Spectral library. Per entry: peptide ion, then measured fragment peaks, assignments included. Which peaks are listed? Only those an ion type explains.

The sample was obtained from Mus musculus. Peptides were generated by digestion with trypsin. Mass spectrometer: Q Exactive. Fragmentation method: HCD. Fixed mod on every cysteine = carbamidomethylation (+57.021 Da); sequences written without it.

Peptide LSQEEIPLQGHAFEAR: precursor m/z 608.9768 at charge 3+
173.128 151 a2
175.118 119 y1
183.112 57 b2-H2O
183.148 222 int IP-CO
201.122 130 b2
211.143 138 int IP
216.097 213 int SQ
230.113 49 int QE-CO
231.097 60 int EE-CO
240.097 61 int QE-H2O
241.081 158 int EE-H2O
246.155 263 y2
258.107 118 int QE
259.092 200 int EE
311.170 56 b3-H2O
339.201 113 int PLQ
345.139 53 int SQE
365.684 76 y6++
369.140 48 int QEE-H2O
387.149 70 int QEE
394.195 58 y7++
449.219 76 y8-H2O++
449.711 132 y8-NH3++
458.223 160 b4
474.181 71 int SQEE
514.766 143 y9++
522.266 121 y4
533.281 53 int PLQGH
554.783 75 y10-NH3++
563.292 999 y10++
593.302 256 y5
604.318 48 int PLQGHA
619.833 132 y11++
730.359 120 y6
787.383 443 y7
898.418 53 y8-NH3
915.440 316 y8
1028.526 115 y9
1125.577 759 y10
Assignment confidence: 0.99